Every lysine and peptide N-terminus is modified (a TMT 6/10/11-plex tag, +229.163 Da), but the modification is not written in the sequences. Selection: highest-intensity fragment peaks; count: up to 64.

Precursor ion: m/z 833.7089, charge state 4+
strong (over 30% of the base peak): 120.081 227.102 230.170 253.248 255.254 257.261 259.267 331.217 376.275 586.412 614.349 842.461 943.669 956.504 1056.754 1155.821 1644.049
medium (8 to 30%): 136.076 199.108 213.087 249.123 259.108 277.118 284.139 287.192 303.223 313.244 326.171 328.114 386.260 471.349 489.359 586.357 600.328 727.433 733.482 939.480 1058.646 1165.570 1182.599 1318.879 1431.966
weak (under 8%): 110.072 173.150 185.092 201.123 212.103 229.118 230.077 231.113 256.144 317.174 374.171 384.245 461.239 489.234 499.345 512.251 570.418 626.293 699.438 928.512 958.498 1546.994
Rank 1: TPWIDNPEFEDDPDLYVLKPIK, 95%; or TPWLDNPEFEDDPDLYVLKPIK, 5%
Modified residues: only the fixed ones
Monoisotopic mass: 3330.7996 Da
Error: +2.1 ppm
Explained intensity: 76%
Neutral mass: 3330.806 Da
Residues whose order the peaks leave open: P2-W3, P7-E8, F9-D12
Identified fragments for the leading candidate:
ion	m/z
imm(F)	120.08
imm(Y)	136.08
DP-CO internal	185.09
PE-CO internal	199.11
ID-CO internal	201.12
NP internal	212.10
DP internal	213.09
PE internal	227.10
ID internal	229.12
DN internal	230.08
tag ion	230.17
EF-CO internal	249.12
PW-CO internal	256.14
EF-H2O internal	259.11
EF internal	277.12
PW internal	284.14
a1	303.22
PDL internal	326.17
DDP internal	328.11
b1	331.22
PEF internal	374.17
y1	376.28
y2-H2O	471.35
PDLY internal	489.23
y2	489.36
PWID internal	512.25
VLK internal	570.42
a3	586.36
y3	586.41
b3	614.35
PWIDN internal	626.29
a4	699.44
b4	727.43
YVLK internal	733.48
b5	842.46
a6	928.51
b6-NH3	939.48
y4	943.67
b6	956.50
y5	1056.75
y6	1155.82
b8-NH3	1165.57
b8	1182.60
y7	1318.88
y8	1431.97
y9	1546.99
y10	1644.05

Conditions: Species sampled: Lathyrus oleraceus subsp. oleraceus. Conditions of this sample: material: seed protein isolate. Peptides were generated by digestion with trypsin. The mass spectrometer was Q Exactive.